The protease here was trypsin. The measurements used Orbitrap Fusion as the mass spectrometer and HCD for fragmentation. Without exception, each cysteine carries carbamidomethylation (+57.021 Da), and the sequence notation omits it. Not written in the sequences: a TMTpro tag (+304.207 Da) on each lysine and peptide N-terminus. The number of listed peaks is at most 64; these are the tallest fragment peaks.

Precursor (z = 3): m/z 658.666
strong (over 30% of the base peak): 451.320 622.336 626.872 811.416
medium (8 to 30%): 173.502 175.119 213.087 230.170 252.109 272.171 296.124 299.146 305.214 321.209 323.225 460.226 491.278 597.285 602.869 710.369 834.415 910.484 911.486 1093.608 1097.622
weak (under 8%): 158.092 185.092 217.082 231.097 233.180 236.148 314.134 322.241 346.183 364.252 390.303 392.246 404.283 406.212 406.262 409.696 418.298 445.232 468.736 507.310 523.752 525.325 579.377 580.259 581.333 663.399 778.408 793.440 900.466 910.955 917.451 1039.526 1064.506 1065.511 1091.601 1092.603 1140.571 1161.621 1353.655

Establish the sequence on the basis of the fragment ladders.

The precursor sits at m/z 658.666 with charge 3+, so the neutral mass is 1972.976 Da.

The y series goes from the C-terminus, and its starting value is water plus a proton (19.018):
y1 175.119: +156.101 = R
y3 346.183: +171.064 = possibly G + N
y4 460.226: +114.043 = N
y5 597.285: +137.059 = H
y6 710.369: +113.084 = L/I
y7 811.416: +101.047 = T
y8 910.484: +99.068 = V
y9 1039.526: +129.042 = E
y10 1140.571: +101.045 = T
Taking the last y ion from MH+ leaves 833.41 = an open gap

With a proton (1.007) as the starting point, the b ladder from the N-terminus reads:
b1 406.262: +405.255 = T with the terminal +304.21
b2 507.310: +101.048 = T
b3 622.336: +115.026 = D
b5 834.415: +212.079 = possibly D + P
b7 1064.506: +230.091 = possibly E + T, or M + V

The steps fix TTD[212.079 Da]TEVTLHN[171.064 Da]R, where a mass stands for residues that they leave open. Leu and Ile weigh the same, so both are written L.

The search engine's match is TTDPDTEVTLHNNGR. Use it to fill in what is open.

The gap of 212.079 is PD, calculated 212.080.
The gap of 171.064 is NG, calculated 171.064.
The peptide's calculated mass is 1972.977 Da.

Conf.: confident
Assigned peaks: 158.092 y1-NH3, 175.119 y1, 185.092 internal DP-CO, 213.087 internal DP, 217.082 internal TD, 231.097 internal TE, 252.109 internal HN, 296.124 internal TDP-H2O, 299.146 y5²⁺, 305.214 cleaved tag, 314.134 internal TDP, 346.183 y3, 406.212 y7²⁺, 406.262 b1, 460.226 y4, 507.310 b2, 580.259 y5-NH3, 597.285 y5, 622.336 b3, 710.369 y6, 811.416 y7, 834.415 b5, 910.484 y8, 917.451 b6-H2O, 1039.526 y9, 1064.506 b7, 1065.511 b7 M+1, 1140.571 y10